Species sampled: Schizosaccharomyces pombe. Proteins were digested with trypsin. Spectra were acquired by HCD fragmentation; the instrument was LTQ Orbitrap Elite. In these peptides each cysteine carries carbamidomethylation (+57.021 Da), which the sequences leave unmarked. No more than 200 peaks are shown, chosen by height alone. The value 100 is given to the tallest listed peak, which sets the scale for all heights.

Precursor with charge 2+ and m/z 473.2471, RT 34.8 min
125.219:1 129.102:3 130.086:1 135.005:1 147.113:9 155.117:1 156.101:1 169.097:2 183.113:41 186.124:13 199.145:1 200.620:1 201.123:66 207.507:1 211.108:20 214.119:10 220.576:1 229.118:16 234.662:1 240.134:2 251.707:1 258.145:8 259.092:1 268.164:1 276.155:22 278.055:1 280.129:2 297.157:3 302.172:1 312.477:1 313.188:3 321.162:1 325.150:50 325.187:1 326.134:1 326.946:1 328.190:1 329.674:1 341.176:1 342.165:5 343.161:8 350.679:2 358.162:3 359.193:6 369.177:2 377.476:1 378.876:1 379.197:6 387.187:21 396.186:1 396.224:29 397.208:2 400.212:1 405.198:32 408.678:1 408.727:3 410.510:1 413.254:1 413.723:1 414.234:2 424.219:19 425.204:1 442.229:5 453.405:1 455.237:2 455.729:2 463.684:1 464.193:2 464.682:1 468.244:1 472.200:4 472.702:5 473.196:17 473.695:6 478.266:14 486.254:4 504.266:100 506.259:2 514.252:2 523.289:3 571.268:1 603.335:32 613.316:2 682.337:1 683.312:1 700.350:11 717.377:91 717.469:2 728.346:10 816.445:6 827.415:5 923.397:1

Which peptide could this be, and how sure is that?
EVNVVEEK
Reliability: 0.99

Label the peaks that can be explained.
y_1 147.113; y_2 276.155; y_3 405.198; y_4 504.266; y_5 603.335; y_5^2 302.172; y_6 717.377; y_6^2 359.193; y_7 816.445; y_7^2 408.727; b_2 229.118; b_3 343.161; b_4 442.229; y_1-H2O 129.102; y_1-NH3 130.086; y_2-H2O 258.145; y_3-H2O 387.187; y_4-H2O 486.254; y_6-NH3 700.350; y_6-NH3^2 350.679; y_7-NH3^2 400.212; b_2-H2O 211.108; b_3-H2O 325.150; b_3-NH3 326.134; b_4-H2O 424.219; b_4-NH3 425.204; b_5-H2O 523.289; a_2 201.123; a_4 414.234; int(VN-CO) 186.124; int(VV) 199.145; int(VN) 214.119; int(EE) 259.092; int(VNV) 313.188; int(VEE) 358.162

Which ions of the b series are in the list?
b2, b3 and b4.

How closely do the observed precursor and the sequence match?
The computed m/z is 473.2480; the error is therefore -1.9 ppm.